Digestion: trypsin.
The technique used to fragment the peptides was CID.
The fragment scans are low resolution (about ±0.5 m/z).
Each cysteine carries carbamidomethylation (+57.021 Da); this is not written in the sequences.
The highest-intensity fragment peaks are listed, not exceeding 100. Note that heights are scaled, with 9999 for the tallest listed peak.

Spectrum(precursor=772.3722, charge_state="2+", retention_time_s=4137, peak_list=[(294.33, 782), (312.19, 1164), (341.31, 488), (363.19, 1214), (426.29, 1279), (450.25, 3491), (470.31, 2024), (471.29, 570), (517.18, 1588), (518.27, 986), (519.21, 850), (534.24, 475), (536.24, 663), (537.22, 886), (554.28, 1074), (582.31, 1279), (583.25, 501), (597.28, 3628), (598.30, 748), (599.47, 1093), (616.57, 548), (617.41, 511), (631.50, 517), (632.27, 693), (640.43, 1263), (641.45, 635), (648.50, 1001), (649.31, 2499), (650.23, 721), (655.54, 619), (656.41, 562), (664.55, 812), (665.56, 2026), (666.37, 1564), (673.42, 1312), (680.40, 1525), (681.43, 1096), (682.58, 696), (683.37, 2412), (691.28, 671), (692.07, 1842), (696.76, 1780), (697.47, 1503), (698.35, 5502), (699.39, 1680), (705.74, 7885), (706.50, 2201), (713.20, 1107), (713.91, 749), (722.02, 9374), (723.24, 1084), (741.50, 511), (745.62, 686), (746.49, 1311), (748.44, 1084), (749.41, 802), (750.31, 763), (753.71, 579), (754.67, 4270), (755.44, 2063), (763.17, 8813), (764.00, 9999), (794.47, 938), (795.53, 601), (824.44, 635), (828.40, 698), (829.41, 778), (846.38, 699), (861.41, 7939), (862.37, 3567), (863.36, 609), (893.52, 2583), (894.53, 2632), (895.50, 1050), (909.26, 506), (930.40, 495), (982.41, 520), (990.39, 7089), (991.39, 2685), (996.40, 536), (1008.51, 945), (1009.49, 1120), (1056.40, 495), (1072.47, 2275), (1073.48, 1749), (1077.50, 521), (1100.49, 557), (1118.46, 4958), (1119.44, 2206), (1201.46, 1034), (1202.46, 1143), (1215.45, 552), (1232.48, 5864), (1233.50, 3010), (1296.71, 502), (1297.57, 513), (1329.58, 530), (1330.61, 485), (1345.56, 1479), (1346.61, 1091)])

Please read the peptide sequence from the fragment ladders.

In neutral form, the 2+ precursor at m/z 772.3722 has a mass of 1542.730 Da.

y ladder (C-terminus first), start = water + proton (19.018):
y ion 363.19: +344.17 = a gap of unknown composition
y ion 450.25: +87.06 = S
y ion 597.28: +147.03 = F
y ion 698.35: +101.07 = T
y ion 861.41: +163.06 = Y
y ion 990.39: +128.98 = E
y ion 1118.46: +128.07 = K/Q
y ion 1232.48: +114.02 = N
y ion 1345.56: +113.08 = L/I
Interval from the last y ion to the full peptide (MH+): 198.18 = perhaps P + T, or V + V (order unknown)

In the b series, reading runs from the N-terminus and begins at a proton (1.007):
b ion 312.19: +311.18 = a gap of unknown composition
b ion 426.29: +114.10 = N
b ion 554.28: +127.99 = K/Q
b ion 683.37: +129.09 = E
b ion 846.38: +163.01 = Y

Result: [gap 198.18]LN(K/Q)EYTFS[gap 344.17], incomplete where a mass is shown. Read L as L or I.

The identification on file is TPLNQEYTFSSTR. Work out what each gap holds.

- TP: calculated 198.100, observed 198.18
- STR: calculated 344.181, observed 344.17
Whole peptide: calculated 1542.731 Da, measured 1542.730.

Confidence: very strong, 99%
Interpreted peaks: {"y(12)++": 722.02, "parent-H2O++": 763.17, "y(7)": 861.41, "y(8)": 990.39, "y(10)": 1232.48, "y(6)": 698.35, "y(9)": 1118.46, "y(5)": 597.28, "y(7) 13C": 862.37, "y(4)": 450.25, "y(10) 13C": 1233.50, "y(8) 13C": 991.39, "b(6)": 683.37, "y(9) 13C": 1119.44, "y(6) 13C": 699.39, "y(11)": 1345.56, "y(11)++": 673.42, "b(4)": 426.29, "y(3)": 363.19, "b(3)": 312.19, "y(11) 13C": 1346.61, "b(5)": 554.28, "b(5)-NH3": 537.22, "b(7)-NH3": 829.41, "y(5) 13C": 598.30, "b(7)": 846.38, "b(7)-H2O": 828.40, "b(5)-H2O": 536.24, "y(9)-H2O": 1100.49, "y(10)-NH3": 1215.45, "b(9)-NH3": 1077.50, "b(8)-NH3": 930.40}